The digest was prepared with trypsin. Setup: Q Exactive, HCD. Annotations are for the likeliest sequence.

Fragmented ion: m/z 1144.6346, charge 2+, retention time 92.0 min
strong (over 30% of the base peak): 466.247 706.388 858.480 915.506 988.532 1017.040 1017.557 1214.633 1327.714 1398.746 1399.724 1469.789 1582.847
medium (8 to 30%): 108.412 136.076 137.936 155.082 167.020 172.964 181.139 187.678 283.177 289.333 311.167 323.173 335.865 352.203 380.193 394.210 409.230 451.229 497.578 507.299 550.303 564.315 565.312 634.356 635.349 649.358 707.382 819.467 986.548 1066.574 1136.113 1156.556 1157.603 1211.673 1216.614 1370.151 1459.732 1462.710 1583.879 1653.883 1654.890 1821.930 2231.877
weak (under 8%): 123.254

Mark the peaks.
1214.633 y16, 1469.789 y19, 1327.714 y17, 1398.746 y18, 915.506 y11, 466.247 y6, 1017.040 y26(2+), 988.532 y25(2+), 706.388 b9, 858.480 y10, 1582.847 y20, 1157.603 y15, 635.349 b8, 1654.890 y21 iso1, 819.467 b10, 394.210 internal-PGPAA, 565.312 y7, 1066.574 y27(2+), 564.315 b7, 1653.883 y21, 1136.113 parent-NH3(2+), 986.548 y12, 155.082 internal-GP, 409.230 y5, 181.139 y1, 352.203 y4

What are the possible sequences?
GVVGPGPAAIAALGGGGAGPPVVGGGGGR[+6.0201]
How sure: 99%

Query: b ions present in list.
b7, b8, b9 and b10.

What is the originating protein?
Oxysterol-binding protein 1 (OSBP, P22059), residues 8 to 36.

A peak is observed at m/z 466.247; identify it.
m/z: 466.247 | Ion: y6 | Description: the last 6 residues (GGGGGR), charge 1+

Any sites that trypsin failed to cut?
None.